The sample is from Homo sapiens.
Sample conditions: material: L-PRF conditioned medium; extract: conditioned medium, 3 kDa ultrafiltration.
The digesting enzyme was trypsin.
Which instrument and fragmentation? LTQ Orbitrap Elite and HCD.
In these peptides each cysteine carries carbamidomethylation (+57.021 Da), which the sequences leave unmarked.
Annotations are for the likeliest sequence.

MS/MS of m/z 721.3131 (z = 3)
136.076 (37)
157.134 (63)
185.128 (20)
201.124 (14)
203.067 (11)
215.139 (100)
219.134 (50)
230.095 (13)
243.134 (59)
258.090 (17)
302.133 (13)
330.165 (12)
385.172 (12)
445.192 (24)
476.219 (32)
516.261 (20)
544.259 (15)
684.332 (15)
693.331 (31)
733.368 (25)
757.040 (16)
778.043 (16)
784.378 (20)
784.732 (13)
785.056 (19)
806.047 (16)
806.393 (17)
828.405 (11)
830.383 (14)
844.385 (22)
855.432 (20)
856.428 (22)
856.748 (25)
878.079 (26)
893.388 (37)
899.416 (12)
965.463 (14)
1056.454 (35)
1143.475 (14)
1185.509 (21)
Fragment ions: y2 (219.134) | y4 (476.219) | y6 (733.368) | y7 (893.388) | y8 (1056.454) | y9 (1185.509) | b2 (243.134) | b3 (330.165) | b4 (445.192) | b5 (544.259) | b8 (830.383) | y2-18 (201.124) | b7-18 (684.332) | a2 (215.139) | SD internal (203.067) | PC-28 internal (230.095) | PC internal (258.090) | SDV internal (302.133) | imm. Y (136.076)
Possible peptides:
- LESDVSAQM(+15.99)EYCRTPCTV: very strong, 99%
Mods: oxidation on M9 | Explained intensity: 56% | Backbone bonds with an ion: 11 of 17 | Protein: Fibrinogen beta chain (FGB, P02675) | Taxon: Homo sapiens | Cleavage: one end was not made by the enzyme